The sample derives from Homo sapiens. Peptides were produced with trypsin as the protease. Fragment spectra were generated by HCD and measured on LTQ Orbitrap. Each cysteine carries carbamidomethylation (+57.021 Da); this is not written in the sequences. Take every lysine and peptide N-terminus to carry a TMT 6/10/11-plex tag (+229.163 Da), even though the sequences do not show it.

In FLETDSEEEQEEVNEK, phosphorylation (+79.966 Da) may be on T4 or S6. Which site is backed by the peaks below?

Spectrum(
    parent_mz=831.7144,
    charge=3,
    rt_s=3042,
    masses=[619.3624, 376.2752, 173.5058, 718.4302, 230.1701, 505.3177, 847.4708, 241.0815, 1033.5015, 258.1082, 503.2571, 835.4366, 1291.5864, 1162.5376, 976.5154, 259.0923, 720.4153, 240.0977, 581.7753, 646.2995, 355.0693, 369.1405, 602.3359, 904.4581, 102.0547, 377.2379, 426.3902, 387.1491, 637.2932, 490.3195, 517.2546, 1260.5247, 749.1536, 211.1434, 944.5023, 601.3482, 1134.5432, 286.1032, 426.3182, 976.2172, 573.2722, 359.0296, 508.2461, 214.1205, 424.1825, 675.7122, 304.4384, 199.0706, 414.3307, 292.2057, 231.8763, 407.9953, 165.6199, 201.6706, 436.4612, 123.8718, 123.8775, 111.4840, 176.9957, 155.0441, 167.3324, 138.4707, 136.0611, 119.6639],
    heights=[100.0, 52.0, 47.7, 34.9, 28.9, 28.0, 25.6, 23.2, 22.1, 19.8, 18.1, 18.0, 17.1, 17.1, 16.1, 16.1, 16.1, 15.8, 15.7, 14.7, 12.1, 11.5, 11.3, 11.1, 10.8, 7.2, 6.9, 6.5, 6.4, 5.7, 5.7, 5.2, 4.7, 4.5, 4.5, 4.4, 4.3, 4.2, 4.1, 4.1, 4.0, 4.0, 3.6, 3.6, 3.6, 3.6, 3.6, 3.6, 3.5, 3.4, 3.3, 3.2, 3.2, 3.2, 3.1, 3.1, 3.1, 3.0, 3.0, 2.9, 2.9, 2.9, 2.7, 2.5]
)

The location is S6: FLETDS(+79.97)EEEQEEVNEK. S6 fits b4 at 720.4153 and b5 at 835.4366; the alternative, T4, fails to.

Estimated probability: 0.99
Peak labels:
- 619.3624: b3
- 376.2752: y1
- 718.4302: y4
- 230.1701: intact tag
- 505.3177: y2
- 847.4708: y5
- 241.0815: internal EE-H2O
- 1033.5015: b7-H3PO4
- 258.1082: internal EQ
- 835.4366: b5
- 1291.5864: b9-H3PO4
- 1162.5376: b8-H3PO4
- 976.5154: y6
- 259.0923: internal EE
- 720.4153: b4
- 240.0977: internal EQ-H2O
- 369.1405: internal EEQ-H2O
- 602.3359: y3-NH3
- 904.4581: b6-H3PO4
- 102.0547: immonium E
- 377.2379: b1
- 387.1491: internal EEQ
- 490.3195: b2
- 1260.5247: b8
- 601.3482: b3-H2O
- 214.1205: internal VN